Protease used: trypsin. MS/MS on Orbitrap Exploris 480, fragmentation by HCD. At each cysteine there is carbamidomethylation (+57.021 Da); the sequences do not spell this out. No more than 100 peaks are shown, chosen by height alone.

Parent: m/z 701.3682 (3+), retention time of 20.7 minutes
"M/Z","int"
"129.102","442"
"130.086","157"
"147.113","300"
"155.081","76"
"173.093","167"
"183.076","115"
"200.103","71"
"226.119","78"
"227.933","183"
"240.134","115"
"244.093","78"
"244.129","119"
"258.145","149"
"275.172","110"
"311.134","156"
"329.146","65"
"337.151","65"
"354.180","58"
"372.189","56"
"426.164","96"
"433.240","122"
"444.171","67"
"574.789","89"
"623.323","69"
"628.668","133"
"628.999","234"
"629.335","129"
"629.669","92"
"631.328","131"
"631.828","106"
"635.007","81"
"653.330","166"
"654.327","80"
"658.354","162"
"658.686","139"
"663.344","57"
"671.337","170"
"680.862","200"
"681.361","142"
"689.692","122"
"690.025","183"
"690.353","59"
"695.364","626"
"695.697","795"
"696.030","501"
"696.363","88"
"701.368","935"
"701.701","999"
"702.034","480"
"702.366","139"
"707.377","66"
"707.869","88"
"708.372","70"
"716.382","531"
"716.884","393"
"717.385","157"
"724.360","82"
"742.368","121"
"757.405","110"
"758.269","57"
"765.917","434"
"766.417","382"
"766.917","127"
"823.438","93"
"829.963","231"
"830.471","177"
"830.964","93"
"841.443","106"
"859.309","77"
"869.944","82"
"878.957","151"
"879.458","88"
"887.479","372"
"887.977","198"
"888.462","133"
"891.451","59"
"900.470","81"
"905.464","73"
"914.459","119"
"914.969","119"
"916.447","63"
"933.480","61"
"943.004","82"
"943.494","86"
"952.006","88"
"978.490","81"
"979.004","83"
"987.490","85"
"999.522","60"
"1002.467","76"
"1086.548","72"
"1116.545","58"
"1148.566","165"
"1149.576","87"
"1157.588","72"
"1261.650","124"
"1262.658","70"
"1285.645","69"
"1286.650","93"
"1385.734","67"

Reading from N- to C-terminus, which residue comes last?
It is lysine (K).

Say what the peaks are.
129.102 y1-18 | 130.086 y1-17 | 147.113 y1 | 173.093 a2 | 183.076 b2-18 | 200.103 AQ internal | 244.093 QD internal | 244.129 DK internal | 258.145 y2-17 | 275.172 y2 | 311.134 b3-18 | 329.146 b3 | 372.189 QDK internal | 426.164 b4-18 | 433.240 y4 | 444.171 b4 | 574.789 y10^2 | 631.328 y11^2 | 631.828 y11^2 iso1 | 653.330 b6-18 | 658.354 y18^3 | 658.686 y18^3 iso1 | 671.337 b6 | 680.862 y12^2 | 681.361 y12^2 iso1 | 695.364 precursor-18^3 | 695.697 precursor-18^3 iso1 | 696.030 precursor-18^3 iso2 | 696.363 precursor-18^3 iso3 | 701.368 precursor^3 | 701.701 precursor^3 iso1 | 702.034 precursor^3 iso2 | 702.366 precursor^3 iso3 | 707.377 y13-18^2 | 707.869 y13-17^2 | 708.372 y13-17^2 iso1 | 716.382 y13^2 | 716.884 y13^2 iso1 | 717.385 y13^2 iso2 | 724.360 b7-18 | 742.368 b7 | 757.405 y14-17^2 | 765.917 y14^2 | 766.417 y14^2 iso1 | 766.917 y14^2 iso2 | 823.438 b8-18 | 829.963 y15^2 | 830.471 y15^2 iso1 | 841.443 b8 | 869.944 b16-18^2 | 878.957 b16^2 | 879.458 b16^2 iso1 | 887.479 y16^2 | 887.977 y16^2 iso1 | 905.464 b17-18^2 | 914.459 b17^2 | 916.447 y8-17 | 933.480 y8 | 943.004 y17-17^2 | 978.490 b18^2 | 1148.566 y10 | 1149.576 y10 iso1 | 1261.650 y11 | 1262.658 y11 iso1

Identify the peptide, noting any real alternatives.
EAQDKVAVLSQNRTESAQK (prob. 99%)